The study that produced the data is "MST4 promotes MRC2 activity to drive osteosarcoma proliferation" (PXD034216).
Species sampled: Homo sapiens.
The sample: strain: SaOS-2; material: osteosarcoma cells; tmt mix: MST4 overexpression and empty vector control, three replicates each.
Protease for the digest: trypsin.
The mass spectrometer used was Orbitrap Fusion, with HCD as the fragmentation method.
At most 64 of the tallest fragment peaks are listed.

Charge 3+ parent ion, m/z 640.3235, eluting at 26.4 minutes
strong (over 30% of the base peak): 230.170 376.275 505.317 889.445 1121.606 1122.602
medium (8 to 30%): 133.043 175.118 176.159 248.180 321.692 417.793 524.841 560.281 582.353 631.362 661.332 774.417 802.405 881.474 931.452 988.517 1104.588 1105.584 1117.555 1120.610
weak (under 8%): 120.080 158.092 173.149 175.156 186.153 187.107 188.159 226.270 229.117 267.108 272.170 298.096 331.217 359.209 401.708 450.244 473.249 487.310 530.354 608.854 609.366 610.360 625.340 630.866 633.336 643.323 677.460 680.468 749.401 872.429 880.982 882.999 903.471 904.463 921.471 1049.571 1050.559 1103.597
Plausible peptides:
1. [TMT6plex]-ENSTLDVEC[Carbamidomethyl]HEK[TMT6plex] (0.99)
Calculated monoisotopic mass: 1917.9508 Da
Bond coverage: 11 of 11
Protein match: Spindle assembly abnormal protein 6 homolog (SASS6, Q6UVJ0)
Location: 302-313
Species: Homo sapiens
Residues whose order the peaks leave open: none
Ions assigned: 133.043 [immonium C(cam)] | 230.170 [tag ion] | 321.692 [y3^2] | 331.217 [a1] | 359.209 [b1] | 376.275 [y1] | 401.708 [y4^2] | 473.249 [b2] | 487.310 [y2-18] | 505.317 [y2] | 560.281 [b3] | 625.340 [y3-17] | 633.336 [a4] | 643.323 [b4-18] | 661.332 [b4] | 774.417 [b5] | 802.405 [y4] | 872.429 [b6-17] | 889.445 [b6] | 931.452 [y5] | 988.517 [b7] | 1117.555 [b8]